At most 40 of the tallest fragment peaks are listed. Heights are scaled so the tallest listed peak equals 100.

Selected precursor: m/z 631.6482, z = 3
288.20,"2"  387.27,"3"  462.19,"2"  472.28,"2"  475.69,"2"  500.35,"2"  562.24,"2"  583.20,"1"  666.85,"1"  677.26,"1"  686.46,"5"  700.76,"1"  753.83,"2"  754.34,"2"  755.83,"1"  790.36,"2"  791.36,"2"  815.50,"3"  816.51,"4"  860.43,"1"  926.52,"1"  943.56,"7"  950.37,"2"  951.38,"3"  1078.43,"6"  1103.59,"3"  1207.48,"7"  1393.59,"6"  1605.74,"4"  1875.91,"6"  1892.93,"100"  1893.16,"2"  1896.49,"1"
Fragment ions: 288.20 [y2+] | 387.27 [y3+] | 500.35 [y4+] | 686.46 [y5+] | 815.50 [y6+] | 943.56 [y7+] | 472.28 [y7++] | 1103.59 [y8+] | 562.24 [b5+] | 677.26 [b6+] | 790.36 [b7+] | 950.37 [b8+] | 475.69 [b8++] | 1078.43 [b9+] | 1207.48 [b10+] | 1393.59 [b11+] | 753.83 [b12++] | 1605.74 [b13+] | 926.52 [y7-NH3+] | 1892.93 [p+]
Sequences that fit:
#1 DHHTADLC[+57.0215]QEK[+58.0055]LVLR | 75%

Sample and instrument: The specimen is from Mus musculus. enzyme=trypsin. Mass spectrometer: timsTOF Pro. Fragments with a clear isotope pattern were recalculated as singly charged ions.